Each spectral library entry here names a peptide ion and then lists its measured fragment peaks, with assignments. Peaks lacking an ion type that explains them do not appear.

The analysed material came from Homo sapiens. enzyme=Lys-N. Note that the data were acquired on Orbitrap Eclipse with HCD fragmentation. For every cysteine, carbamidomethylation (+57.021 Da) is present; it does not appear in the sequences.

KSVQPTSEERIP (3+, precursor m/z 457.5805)
159.113: 91 "internal-SV-CO"; 171.077: 27 "internal-TS-H2O"; 187.107: 100 "internal-SV"; 189.087: 34 "internal-TS"; 199.107: 87 "b2-NH3"; 200.139: 73 "internal-VQ-CO"; 222.134: 42 "b4 2+"; 228.134: 40 "internal-VQ";
309.155: 35 "internal-QPT-H2O"; 312.177: 31 "b6-H2O 2+"; 312.670: 61 "b6-NH3 2+"; 315.205: 82 "b3"; 321.185: 51 "b6 2+"; 327.166: 39 "internal-QPT"; 355.694: 38 "b7-H2O 2+"; 385.256: 95 "y3";
426.234: 252 "b4-NH3"; 443.260: 286 "b4"; 451.575: 38 "prec-H2O 3+"; 451.914: 43 "prec-H2O 3+ 13C"; 455.734: 32 "y8-H2O 2+"; 464.739: 55 "y8 2+"; 502.221: 87 "internal-SEER"; 514.298: 394 "y4";
520.261: 39 "y9-NH3 2+"; 540.314: 40 "b5"; 571.790: 109 "b10 2+"; 623.348: 34 "b6-H2O"; 625.332: 65 "y5-H2O"; 641.360: 36 "b6"; 643.340: 291 "y5"; 712.369: 65 "y6-H2O";
730.372: 999 "y6"; 813.407: 58 "y7-H2O"; 831.417: 172 "y7"; 910.460: 195 "y8-H2O"; 928.473: 64 "y8"
Match confidence: very strong, 99%

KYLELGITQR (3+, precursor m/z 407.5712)
129.114: 167 "immonium R"; 175.120: 141 "y1"; 286.145: 112 "y2-NH3"; 404.223: 999 "y3"; 517.311: 180 "y4"; 534.291: 257 "b4"; 574.330: 557 "y5"; 704.395: 222 "b6"
Match confidence: very strong, 99%

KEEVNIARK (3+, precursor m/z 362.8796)
129.102: 252 "y1-H2O"; 130.087: 34 "y1-NH3"; 147.113: 41 "y1"; 187.630: 23 "y3 2+"; 214.119: 37 "internal-VN"; 228.145: 37 "internal-AR"; 231.098: 80 "internal-EE-CO"; 240.134: 98 "b2-H2O";
241.083: 33 "internal-EE-H2O"; 241.118: 77 "b2-NH3"; 244.171: 80 "y4 2+"; 258.144: 64 "b2"; 259.093: 113 "internal-EE"; 286.186: 25 "y2-NH3"; 292.680: 41 "y5-NH3 2+"; 301.193: 47 "y5 2+";
303.213: 107 "y2"; 340.151: 31 "internal-EEV-H2O"; 350.724: 54 "y6 2+"; 356.239: 41 "y3-H2O"; 357.204: 203 "prec-NH3 3+"; 358.162: 40 "internal-EEV"; 369.176: 71 "b3-H2O"; 370.159: 216 "b3-NH3";
374.250: 999 "y3"; 387.188: 250 "b3"; 406.242: 45 "y7-H2O 2+"; 415.249: 31 "y7 2+"; 458.261: 54 "a4"; 462.253: 89 "b8-NH3 2+"; 468.245: 53 "b4-H2O"; 469.232: 135 "b4-NH3";
470.315: 33 "y4-NH3"; 470.764: 120 "b8 2+"; 479.766: 150 "y8 2+"; 486.253: 206 "b4"; 487.333: 436 "y4"; 583.271: 297 "b5-NH3"; 600.296: 108 "b5"; 601.381: 307 "y5";
683.412: 53 "y6-NH3"; 700.450: 110 "y6"
Match confidence: very strong, 99%

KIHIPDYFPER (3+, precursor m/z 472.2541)
120.080: 819 "immonium F"; 136.076: 654 "immonium Y"; 175.119: 568 "y1"; 213.087: 303 "internal-PD"; 379.242: 202 "b3"; 401.213: 999 "y3"; 462.221: 284 "y7 2+"; 548.279: 312 "y4";
704.414: 186 "b6"; 711.348: 407 "y5"; 826.373: 240 "y6"
Match confidence: very strong, 99%